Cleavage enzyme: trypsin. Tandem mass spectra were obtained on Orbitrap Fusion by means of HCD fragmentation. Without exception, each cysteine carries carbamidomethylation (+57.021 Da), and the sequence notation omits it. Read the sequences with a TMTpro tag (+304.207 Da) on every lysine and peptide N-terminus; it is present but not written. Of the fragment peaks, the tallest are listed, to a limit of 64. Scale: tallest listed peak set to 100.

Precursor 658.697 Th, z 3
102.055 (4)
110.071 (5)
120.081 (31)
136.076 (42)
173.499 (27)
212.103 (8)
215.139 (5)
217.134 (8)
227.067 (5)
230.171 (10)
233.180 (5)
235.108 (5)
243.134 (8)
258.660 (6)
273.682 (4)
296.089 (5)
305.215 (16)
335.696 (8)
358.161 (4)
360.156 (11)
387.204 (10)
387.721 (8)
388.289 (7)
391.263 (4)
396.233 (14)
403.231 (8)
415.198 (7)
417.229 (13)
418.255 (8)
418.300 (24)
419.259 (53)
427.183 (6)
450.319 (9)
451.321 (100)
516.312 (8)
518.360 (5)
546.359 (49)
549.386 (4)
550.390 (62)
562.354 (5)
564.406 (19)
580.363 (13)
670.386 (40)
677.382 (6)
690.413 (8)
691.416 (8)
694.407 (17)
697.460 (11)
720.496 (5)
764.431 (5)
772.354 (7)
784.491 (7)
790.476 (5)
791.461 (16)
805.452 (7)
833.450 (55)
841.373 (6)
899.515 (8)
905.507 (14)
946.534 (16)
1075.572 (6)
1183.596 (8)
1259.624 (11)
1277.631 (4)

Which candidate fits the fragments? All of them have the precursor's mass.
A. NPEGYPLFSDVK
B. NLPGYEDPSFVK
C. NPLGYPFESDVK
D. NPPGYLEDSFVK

D

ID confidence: near certain
What each peak is:
m/z 451.321: y1
m/z 550.390: y2
m/z 833.450: b5
m/z 419.259: b1
m/z 136.076: Y immonium
m/z 670.386: b4
m/z 120.081: F immonium
m/z 305.215: tag ion
m/z 946.534: b6
m/z 697.460: y3
m/z 1259.624: b9-18
m/z 516.312: b2
m/z 899.515: y5
m/z 243.134: int LE
m/z 415.198: int PPGY
m/z 805.452: a5
m/z 784.491: y4
m/z 1075.572: b7
m/z 215.139: int LE-28
m/z 235.108: int SF
m/z 102.055: E immonium
m/z 391.263: a1
m/z 1277.631: b9
m/z 358.161: int LED